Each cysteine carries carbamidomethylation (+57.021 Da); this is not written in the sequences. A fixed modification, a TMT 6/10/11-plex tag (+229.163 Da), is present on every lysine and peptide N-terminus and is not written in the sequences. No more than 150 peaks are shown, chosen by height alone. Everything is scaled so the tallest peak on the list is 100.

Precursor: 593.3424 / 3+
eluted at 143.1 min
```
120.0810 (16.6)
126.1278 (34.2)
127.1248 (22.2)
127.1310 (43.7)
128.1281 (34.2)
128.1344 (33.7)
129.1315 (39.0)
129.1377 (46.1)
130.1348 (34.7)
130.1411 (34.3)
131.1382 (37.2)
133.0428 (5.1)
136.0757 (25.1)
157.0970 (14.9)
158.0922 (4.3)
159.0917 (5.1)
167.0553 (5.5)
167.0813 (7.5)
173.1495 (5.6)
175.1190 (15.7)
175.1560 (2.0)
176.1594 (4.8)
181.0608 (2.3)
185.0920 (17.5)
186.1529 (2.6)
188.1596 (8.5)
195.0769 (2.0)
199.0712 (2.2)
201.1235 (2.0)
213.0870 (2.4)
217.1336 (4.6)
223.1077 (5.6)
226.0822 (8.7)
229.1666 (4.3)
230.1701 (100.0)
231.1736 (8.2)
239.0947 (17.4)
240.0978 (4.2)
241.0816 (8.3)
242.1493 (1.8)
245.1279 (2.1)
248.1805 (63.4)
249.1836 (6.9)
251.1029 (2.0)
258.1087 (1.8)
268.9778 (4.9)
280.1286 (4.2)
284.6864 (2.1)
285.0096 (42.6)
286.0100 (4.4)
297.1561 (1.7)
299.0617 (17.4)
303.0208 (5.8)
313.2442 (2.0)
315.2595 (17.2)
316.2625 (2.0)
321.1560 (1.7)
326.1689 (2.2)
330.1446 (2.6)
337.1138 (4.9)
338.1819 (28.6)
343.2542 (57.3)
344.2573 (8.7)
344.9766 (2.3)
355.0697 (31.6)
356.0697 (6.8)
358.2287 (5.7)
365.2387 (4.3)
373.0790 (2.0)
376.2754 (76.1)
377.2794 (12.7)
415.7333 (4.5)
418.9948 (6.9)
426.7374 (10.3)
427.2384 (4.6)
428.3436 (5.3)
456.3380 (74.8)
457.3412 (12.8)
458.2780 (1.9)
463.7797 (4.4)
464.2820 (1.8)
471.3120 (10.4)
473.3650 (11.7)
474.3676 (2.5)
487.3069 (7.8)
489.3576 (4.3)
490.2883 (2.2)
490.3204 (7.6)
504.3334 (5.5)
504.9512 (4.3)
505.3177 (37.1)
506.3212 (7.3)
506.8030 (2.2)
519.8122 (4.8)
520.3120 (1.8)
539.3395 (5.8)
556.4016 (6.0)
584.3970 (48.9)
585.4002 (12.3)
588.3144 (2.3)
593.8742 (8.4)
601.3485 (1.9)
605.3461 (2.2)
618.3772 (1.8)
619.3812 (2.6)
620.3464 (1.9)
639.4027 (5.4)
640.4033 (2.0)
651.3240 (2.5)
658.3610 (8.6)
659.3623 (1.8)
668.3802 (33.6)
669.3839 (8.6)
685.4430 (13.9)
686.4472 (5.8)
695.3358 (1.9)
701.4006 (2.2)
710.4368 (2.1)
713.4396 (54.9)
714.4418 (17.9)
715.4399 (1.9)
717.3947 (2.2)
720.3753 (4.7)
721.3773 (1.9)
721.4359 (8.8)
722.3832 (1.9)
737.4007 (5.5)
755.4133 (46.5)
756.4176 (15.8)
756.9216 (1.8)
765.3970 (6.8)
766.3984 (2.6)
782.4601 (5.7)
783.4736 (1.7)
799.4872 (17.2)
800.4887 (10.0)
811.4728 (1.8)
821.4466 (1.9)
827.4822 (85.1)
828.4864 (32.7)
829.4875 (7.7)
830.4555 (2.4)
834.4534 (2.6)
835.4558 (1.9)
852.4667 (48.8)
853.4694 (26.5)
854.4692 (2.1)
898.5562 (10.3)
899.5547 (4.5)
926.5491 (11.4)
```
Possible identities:
* LLQENVPSYEK - 0.99
Mods: only the fixed ones | Mass error: +1.5 ppm | Explained intensity: 72% | Bonds covered: 10 of 10 | Neutral mass: 1777.005 Da
Interpreted peaks: y1 at 376.28, y2 at 505.32, y3 at 668.38, y4 at 755.41, y5 at 852.47, y5^2+ at 426.74, b1 at 343.25, b2 at 456.34, b3 at 584.40, b4 at 713.44, b5 at 827.48, b6 at 926.55, y2-H2O at 487.31, y4-H2O at 737.40, y5-H2O at 834.45, a1 at 315.26, a2 at 428.34, a3 at 556.40, a4 at 685.44, a5 at 799.49, a6 at 898.56, int(PS-CO) at 157.10, int(PS-H2O) at 167.08, int(PS) at 185.09, int(SY-CO) at 223.11, int(QE-H2O) at 240.10, int(LQ) at 242.15, int(SY) at 251.10, int(QE) at 258.11, imm. Y at 136.08, whole tag at 230.17, reporter at 126.13, reporter at 127.12, reporter at 127.13, reporter at 128.13, reporter at 128.13, reporter at 129.13, reporter at 129.14, reporter at 130.13, reporter at 130.14, reporter at 131.14, whole tag M+1 at 231.17, a1 M+1 at 316.26, b1 M+1 at 344.26, y1 M+1 at 377.28, y5^2+ M+1 at 427.24, b2 M+1 at 457.34, y2 M+1 at 506.32, b3 M+1 at 585.40, y3 M+1 at 669.38, a4 M+1 at 686.45, b4 M+1 at 714.44, b4 M+2 at 715.44, y4 M+1 at 756.42, a5 M+1 at 800.49, b5 M+1 at 828.49, b5 M+2 at 829.49, y5-H2O M+1 at 835.46, y5 M+1 at 853.47, y5 M+2 at 854.47, a6 M+1 at 899.55

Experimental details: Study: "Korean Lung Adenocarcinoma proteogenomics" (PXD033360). Sample from Homo sapiens. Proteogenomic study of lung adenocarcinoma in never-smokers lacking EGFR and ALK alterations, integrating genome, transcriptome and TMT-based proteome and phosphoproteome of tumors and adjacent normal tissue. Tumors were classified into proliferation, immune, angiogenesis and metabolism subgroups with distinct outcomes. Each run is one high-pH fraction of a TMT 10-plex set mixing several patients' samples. Conditions of this sample: material: lung tissue; clinical group: never-smoker lung adenocarcinoma without EGFR or ALK alteration; extract: tryptic peptides, high-pH reversed-phase fraction, global proteome; fraction: 21. The protease here was trypsin. Instrument = Q Exactive; fragmentation = HCD.